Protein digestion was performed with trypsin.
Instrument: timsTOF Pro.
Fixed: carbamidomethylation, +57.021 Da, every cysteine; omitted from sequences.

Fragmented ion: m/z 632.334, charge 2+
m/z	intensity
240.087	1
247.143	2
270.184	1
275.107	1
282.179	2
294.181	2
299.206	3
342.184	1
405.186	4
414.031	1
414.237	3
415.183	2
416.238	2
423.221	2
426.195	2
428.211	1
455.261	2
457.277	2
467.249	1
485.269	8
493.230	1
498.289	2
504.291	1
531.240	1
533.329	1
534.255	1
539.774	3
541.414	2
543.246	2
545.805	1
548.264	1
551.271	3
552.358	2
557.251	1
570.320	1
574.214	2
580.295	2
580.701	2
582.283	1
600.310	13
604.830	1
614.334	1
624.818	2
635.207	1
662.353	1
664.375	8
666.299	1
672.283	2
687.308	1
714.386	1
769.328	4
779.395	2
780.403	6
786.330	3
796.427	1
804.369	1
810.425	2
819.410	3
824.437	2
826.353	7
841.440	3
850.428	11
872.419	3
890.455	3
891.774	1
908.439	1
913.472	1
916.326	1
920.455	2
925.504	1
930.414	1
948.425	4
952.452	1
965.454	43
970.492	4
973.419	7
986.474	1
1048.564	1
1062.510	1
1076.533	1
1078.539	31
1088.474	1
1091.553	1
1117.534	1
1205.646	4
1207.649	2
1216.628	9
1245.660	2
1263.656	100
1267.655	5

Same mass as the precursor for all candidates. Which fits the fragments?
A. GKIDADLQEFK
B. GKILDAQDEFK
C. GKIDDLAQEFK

A
Matched b and y ions stand at 15 for A, 10 for B and 11 for C.

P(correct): 99%
Annotation:
m/z 282.179: b(3)-NH3
m/z 294.181: y(2)
m/z 299.206: b(3)
m/z 414.237: b(4)
m/z 415.183: int IDAD
m/z 423.221: y(3)
m/z 428.211: int ADLQ
m/z 457.277: a(5)
m/z 485.269: b(5)
m/z 534.255: y(4)-NH3
m/z 539.774: y(9)²⁺
m/z 582.283: b(6)-H2O
m/z 600.310: b(6)
m/z 664.375: y(5)
m/z 779.395: y(6)
m/z 841.440: b(8)
m/z 850.428: y(7)
m/z 948.425: y(8)-NH3
m/z 965.454: y(8)
m/z 970.492: b(9)
m/z 1078.539: y(9)
m/z 1117.534: b(10)
m/z 1263.656: prec